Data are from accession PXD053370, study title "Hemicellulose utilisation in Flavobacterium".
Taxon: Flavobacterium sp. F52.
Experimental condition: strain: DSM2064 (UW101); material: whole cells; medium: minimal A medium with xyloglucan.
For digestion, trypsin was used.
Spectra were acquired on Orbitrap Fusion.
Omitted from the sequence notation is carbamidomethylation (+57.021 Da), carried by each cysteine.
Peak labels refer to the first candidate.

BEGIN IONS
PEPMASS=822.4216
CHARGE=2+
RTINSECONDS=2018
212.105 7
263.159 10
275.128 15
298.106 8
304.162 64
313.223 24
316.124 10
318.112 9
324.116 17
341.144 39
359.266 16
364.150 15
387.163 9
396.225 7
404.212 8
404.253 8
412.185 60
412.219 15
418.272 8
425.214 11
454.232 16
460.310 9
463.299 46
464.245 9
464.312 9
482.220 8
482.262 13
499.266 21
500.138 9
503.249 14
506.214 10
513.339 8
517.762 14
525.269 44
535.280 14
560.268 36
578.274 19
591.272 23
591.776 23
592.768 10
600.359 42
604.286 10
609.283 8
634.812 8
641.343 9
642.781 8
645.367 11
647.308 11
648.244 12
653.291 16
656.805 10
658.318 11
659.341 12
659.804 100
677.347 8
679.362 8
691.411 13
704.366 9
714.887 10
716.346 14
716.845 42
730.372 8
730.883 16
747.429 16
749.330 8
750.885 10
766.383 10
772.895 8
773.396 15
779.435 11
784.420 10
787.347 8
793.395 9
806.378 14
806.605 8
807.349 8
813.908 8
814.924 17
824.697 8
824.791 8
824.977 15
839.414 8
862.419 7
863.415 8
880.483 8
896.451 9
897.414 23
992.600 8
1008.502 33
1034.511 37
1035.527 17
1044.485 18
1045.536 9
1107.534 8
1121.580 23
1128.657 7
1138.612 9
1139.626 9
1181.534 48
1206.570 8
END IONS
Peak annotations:
y2: 304.162
y4: 506.214
y5: 653.291
y6: 766.383
y7: 897.414
y8: 1044.485
y9: 1181.534
y9(2+): 591.272
y10(2+): 659.804
y11(2+): 716.346
y12(2+): 772.895
b4: 463.299
b5: 600.359
b6: 747.429
b9: 1138.612
p-NH3(2+): 813.908
int. IHHF: 535.280
y9(2+)+i: 591.776
y12(2+)+i: 773.396
Candidate: VLIHHFMLFSDER
P(correct): 0.99
Modifications: none
Calculated monoisotopic mass: 1642.8290 Da
Precursor error: -0.2 ppm
Intensity explained: 32%
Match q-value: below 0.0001
Residues whose order the peaks leave open: S10-D11, E12-R13